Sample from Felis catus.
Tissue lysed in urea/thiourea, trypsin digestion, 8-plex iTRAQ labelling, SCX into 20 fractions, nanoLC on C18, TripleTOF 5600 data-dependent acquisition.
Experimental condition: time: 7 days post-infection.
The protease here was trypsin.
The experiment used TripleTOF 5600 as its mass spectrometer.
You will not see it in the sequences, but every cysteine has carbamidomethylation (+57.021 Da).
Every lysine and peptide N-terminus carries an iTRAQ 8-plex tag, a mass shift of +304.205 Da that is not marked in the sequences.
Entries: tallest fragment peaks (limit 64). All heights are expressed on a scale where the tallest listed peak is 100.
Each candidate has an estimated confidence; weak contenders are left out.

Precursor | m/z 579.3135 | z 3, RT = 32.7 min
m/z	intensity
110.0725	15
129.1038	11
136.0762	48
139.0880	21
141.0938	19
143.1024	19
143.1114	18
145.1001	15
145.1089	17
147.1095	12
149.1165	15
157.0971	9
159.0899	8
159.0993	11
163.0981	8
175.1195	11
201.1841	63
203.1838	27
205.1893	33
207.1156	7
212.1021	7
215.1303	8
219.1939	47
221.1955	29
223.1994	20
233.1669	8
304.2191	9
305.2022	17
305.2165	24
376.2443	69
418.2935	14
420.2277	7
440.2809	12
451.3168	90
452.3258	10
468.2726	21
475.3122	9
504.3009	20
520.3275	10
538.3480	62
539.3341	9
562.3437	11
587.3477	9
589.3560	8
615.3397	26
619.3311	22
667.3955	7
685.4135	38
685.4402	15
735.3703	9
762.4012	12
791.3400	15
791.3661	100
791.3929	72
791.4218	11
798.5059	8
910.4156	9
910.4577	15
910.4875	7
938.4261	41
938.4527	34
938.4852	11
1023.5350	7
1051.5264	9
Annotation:
451.3168 y_1+ +K
538.3480 y_2+ +S
685.4135 y_3+ +F
798.5059 y_4+ +I
376.2443 b_1+ +A
504.3009 b_2+ +Q
619.3311 b_3+ +D
791.3929 b_5+ +GD
938.4527 b_6+ +F
1051.5264 b_7+ +I
520.3275 y_2-H2O+
667.3955 y_3-H2O+
910.4577 a_6+
1023.5350 a_7+
Peptide matches:
1) AQDGDFIFSK	99%
Modifications: only the fixed ones
Chemical formula: C65[13C]14H122N18[15N]2O23
Monoisotopic mass: 1734.9402 Da
Precursor error: -12.4 ppm
Intensity explained: 34%
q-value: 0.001
Taxon: Felis catus
Measured neutral mass: 1734.919 Da
Order not fixed by the main ion series: G4-D5